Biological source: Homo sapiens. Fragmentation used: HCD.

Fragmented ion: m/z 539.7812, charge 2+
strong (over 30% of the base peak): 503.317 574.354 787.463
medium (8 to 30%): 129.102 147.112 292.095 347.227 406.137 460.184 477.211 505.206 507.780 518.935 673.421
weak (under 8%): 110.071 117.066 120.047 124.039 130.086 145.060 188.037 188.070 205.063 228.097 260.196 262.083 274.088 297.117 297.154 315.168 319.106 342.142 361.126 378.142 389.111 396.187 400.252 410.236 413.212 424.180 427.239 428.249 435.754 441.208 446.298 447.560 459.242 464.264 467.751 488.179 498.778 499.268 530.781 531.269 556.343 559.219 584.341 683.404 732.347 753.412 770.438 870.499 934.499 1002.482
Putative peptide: SGM[Oxidation]NVAGVSLK
Est. probability: 0.99
Mods: oxidation on M3 | Chemical formula: C44H79N13O16S | Theoretical neutral mass: 1077.5488 Da | Mass error: -0.9 ppm | Bonds covered: 9 of 10 | From protein: L-lactate dehydrogenase A chain (LDHA, P00338) | Protein's organism: Homo sapiens
Matched peaks: {"y6": 574.35, "y8": 787.46, "y5": 503.32, "y3": 347.23, "y7": 673.42, "precursor-64^2": 507.78, "y1-18": 129.10, "b4": 406.14, "y1": 147.11, "b3": 292.10, "b5": 505.21, "a5": 477.21, "y9-64^2": 435.75, "y2": 260.20, "y9^2": 467.75, "b5-17": 488.18, "b4-17": 389.11, "b2": 145.06, "b5-64": 441.21, "y8-17": 770.44, "y9-17^2": 459.24, "int. M[Oxidation]N": 262.08, "y1-17": 130.09, "y4": 446.30, "a4": 378.14, "y9": 934.50, "int. GM[Oxidation]": 205.06, "precursor-17^2": 531.27, "b4-64": 342.14, "int. GM[Oxidation]N": 319.11, "int. AGVS": 315.17, "y9-64": 870.50, "b6-17": 559.22, "b3-64": 228.10, "y6-18": 556.34, "a2": 117.07, "b3-18": 274.09}